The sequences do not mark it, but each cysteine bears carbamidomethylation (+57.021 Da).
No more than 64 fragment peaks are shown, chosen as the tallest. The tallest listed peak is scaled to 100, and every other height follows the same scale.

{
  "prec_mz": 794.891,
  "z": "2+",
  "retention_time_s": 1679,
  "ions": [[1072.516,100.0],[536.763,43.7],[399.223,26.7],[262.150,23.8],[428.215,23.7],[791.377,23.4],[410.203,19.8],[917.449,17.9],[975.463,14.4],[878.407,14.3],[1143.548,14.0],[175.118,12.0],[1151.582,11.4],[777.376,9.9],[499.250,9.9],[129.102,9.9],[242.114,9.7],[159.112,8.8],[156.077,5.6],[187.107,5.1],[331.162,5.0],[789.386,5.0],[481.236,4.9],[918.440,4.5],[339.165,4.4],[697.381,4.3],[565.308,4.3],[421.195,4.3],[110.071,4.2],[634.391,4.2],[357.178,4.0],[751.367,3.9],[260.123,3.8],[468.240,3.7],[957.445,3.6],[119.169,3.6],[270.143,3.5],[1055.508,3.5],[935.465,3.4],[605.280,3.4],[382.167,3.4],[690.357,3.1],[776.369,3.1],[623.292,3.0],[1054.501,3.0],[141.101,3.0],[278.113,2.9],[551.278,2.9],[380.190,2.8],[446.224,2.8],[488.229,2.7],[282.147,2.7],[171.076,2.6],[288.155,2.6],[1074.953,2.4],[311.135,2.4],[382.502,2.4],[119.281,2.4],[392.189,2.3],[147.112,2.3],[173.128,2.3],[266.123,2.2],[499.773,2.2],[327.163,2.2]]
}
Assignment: SVTSAAPPSPATTHQH
Probability: 99%
Also possible: nothing close
Formula: C67H105N21O24
Calculated monoisotopic mass: 1587.7641 Da
Share of listed intensity explained: 61%
Backbone bonds with an ion: 11 of 15
Protein's organism: Mus musculus
Stretches of unproven order: S4-A5, P10-A11, H14-Q15
Fragment annotation:
imm H: 110.071
y1: 156.077
a2: 159.112
b2: 187.107
int(TSA-H2O): 242.114
int(TSA): 260.123
y2-H2O: 266.123
b3-H2O: 270.143
int(PPS): 282.147
b3: 288.155
int(SAAP): 327.163
int(TSAA): 331.162
b4-H2O: 357.178
y3: 421.195
b5-H2O: 428.215
b5: 446.224
y9++: 488.229
b6-H2O: 499.250
y10++: 536.763
int(PPSPAT): 551.278
y5-H2O: 605.280
y5: 623.292
y15++: 751.367
y7: 791.377
y8: 878.407
y9-H2O: 957.445
y9: 975.463
y10-H2O: 1054.501
y10-H2O M+1: 1055.508
y10: 1072.516
y11: 1143.548

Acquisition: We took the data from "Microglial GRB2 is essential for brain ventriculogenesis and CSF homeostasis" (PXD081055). Source species: Mus musculus. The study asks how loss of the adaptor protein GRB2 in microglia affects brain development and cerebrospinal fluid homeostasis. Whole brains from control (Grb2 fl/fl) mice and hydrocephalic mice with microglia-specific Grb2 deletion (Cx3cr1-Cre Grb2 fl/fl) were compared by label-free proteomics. Conditions of this sample: material: whole brain; genotype: microglia-specific Grb2 knockout (Cx3cr1-Cre Grb2 fl/fl); health: hydrocephalus. Proteins were digested with trypsin. The peptide ions were fragmented by HCD; the mass spectrometer was Q Exactive Plus.